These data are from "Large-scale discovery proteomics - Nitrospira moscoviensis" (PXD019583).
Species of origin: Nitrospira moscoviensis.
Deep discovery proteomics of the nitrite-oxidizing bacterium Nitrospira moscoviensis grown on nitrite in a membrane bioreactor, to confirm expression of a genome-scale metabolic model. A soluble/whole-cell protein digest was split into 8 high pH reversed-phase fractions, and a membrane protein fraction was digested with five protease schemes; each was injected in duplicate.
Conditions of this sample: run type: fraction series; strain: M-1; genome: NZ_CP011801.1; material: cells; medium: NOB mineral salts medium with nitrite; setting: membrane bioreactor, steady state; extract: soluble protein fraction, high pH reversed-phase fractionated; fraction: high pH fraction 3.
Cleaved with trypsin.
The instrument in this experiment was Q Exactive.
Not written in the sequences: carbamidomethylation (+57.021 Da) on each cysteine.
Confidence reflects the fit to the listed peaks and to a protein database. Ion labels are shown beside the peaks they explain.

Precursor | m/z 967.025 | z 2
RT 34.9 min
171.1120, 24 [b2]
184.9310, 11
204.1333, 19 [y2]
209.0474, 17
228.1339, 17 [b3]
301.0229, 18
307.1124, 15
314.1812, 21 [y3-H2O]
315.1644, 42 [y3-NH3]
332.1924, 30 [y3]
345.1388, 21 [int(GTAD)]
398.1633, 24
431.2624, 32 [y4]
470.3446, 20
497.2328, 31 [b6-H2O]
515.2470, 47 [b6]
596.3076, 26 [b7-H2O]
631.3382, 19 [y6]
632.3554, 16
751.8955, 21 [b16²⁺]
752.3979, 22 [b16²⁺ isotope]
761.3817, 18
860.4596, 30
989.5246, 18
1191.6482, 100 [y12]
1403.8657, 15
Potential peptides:
1. VAGTADVKPGHGIVAEVQGK [good, 90%]
Molecular formula: C84H141N25O27; Calculated monoisotopic mass: 1932.0429 Da; Cleavages seen: 8 of 19; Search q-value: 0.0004